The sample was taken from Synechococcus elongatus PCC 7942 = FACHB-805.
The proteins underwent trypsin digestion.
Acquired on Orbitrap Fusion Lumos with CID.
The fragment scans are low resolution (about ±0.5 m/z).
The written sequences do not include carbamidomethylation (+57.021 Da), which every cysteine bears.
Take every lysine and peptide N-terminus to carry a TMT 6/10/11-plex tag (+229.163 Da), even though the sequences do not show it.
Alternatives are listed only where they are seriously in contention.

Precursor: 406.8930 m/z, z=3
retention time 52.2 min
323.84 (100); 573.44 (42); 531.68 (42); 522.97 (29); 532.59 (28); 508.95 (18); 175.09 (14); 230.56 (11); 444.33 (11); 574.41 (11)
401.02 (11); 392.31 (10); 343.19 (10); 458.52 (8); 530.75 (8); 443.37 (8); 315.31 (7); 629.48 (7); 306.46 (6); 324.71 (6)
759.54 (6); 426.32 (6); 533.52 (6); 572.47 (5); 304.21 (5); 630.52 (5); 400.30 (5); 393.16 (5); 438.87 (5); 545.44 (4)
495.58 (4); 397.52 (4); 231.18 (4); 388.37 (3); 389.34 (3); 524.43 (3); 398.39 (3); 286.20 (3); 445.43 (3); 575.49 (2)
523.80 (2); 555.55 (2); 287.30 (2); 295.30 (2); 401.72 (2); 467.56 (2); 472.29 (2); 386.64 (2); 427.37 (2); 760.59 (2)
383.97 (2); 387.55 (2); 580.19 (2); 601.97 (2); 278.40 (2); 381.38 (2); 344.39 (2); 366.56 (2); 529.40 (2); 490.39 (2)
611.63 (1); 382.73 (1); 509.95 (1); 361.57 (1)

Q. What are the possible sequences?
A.
- ITEGERER - 99%

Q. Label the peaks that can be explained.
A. y1 175.09 | y3^2 230.56 | y4^2 295.30 | y2 304.21 | y5^2 323.84 | b1 343.19 | y6^2 388.37 | p-H2O^3 401.02 | b2-H2O 426.32 | b2-H2O iso1 427.37 | y7^2 438.87 | y3-NH3 443.37 | b2 444.33 | b2 iso1 445.43 | b6^2 458.52 | b7^2 522.97 | a3 545.44 | b3 573.44 | b3 iso1 574.41 | b5 759.54 | b5 iso1 760.59

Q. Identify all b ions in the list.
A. b1, b2, b3, b5, b6 and b7.

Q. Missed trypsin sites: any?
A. Number missed: 1, directly after R6.